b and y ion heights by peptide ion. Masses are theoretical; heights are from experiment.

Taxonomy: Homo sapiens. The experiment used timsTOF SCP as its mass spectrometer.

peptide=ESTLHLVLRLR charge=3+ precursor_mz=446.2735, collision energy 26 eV
279.198,0.37 = y4++
288.203,0.19 = y2
328.732,0.88 = y5++
341.182,0.35 = b6++
385.274,0.52 = y6++
453.803,1.00 = y7++
510.345,0.82 = y8++
557.388,0.31 = y4
560.869,0.49 = y9++
581.851,0.38 = b10++
604.385,0.57 = y10++
656.457,0.24 = y5
769.541,0.35 = y6
780.425,0.40 = b7

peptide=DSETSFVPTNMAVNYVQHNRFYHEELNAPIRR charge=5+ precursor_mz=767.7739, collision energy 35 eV
332.109,0.58 = b3
363.722,0.97 = y6++
420.264,1.00 = y7++
433.157,0.64 = b4
520.189,0.53 = b5
667.257,0.41 = b6
699.368,0.68 = y11++
766.325,0.79 = b7
964.426,0.43 = b9

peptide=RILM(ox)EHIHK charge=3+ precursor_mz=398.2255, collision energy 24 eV
284.172,0.59 = y2
332.182,0.51 = y5++
383.277,1.00 = b3
397.256,0.40 = y3
398.710,0.90 = b6++
523.782,0.50 = b8++
534.315,0.47 = y4
659.354,0.25 = b5
663.357,0.47 = y5
796.413,0.58 = b6
923.477,0.17 = y7

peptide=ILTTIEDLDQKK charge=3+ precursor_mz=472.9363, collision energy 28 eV
275.208,0.39 = y2
403.266,0.34 = y3
438.227,1.00 = y7++
494.769,0.69 = y8++
518.293,0.48 = y4
545.293,0.79 = y9++
595.817,0.51 = y10++
631.377,0.28 = y5
746.404,0.80 = y6
875.447,0.40 = y7
988.531,0.29 = y8